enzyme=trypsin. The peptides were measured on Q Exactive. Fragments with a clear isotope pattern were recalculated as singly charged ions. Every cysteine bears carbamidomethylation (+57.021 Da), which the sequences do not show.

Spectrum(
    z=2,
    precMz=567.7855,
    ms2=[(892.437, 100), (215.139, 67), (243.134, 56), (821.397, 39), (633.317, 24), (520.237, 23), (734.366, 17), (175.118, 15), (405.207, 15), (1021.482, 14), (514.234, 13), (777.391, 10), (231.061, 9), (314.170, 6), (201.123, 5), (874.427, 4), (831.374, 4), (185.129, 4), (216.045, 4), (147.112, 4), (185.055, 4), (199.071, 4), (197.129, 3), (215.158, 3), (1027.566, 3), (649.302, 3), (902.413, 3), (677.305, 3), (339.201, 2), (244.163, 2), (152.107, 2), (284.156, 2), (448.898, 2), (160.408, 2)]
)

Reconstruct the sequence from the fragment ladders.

The precursor m/z of 567.7855 at charge 2+ translates to a neutral mass of 1133.556 Da.

The y ions, taken from the C-terminus, build up from water plus a proton (19.018):
y1 175.118: +156.100 = R
y3 405.207: +230.089 = possibly E + T, or M + V
y4 520.237: +115.030 = D
y5 633.317: +113.080 = L/I
y6 734.366: +101.049 = T
y7 821.397: +87.031 = S
y8 892.437: +71.040 = A
y9 1021.482: +129.045 = E
Beyond the last y ion, up to the whole peptide (MH+): 113.08 = L/I

b series read N-terminus first; origin at a proton (1.007):
b2 243.134: +242.127 = possibly E + L/I, or K + N
b3 314.170: +71.036 = A

Putting the steps together: LEASTLD(230.089 Da)R. This is not a full sequence. Any L could be I.

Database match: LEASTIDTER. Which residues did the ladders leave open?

TE accounts for the 230.089 gap (calc. 230.090).
Peptide mass: 1133.556 Da (calculated).

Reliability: 0.99
Fragment annotation: 892.437 -> y(8), 215.139 -> a(2), 243.134 -> b(2), 821.397 -> y(7), 633.317 -> y(5), 520.237 -> y(4), 734.366 -> y(6), 175.118 -> y(1), 405.207 -> y(3), 1021.482 -> y(9), 314.170 -> b(3), 874.427 -> y(8)-H2O